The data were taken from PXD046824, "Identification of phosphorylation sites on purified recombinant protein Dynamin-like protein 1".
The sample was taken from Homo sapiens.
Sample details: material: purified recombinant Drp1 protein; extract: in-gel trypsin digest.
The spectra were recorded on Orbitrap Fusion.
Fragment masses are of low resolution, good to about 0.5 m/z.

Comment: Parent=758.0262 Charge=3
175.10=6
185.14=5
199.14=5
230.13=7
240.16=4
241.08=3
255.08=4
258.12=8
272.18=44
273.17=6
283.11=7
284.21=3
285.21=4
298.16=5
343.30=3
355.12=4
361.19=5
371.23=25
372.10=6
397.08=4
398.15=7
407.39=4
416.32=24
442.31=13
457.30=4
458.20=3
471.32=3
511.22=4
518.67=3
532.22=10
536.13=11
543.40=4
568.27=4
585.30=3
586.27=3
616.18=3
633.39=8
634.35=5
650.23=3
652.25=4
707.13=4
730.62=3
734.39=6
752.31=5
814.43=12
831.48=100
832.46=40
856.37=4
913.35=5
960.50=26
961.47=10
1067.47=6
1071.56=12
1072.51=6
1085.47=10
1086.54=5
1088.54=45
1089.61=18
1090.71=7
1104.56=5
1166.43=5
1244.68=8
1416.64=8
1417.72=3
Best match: no confident match
Observed mass: 2271.057 Da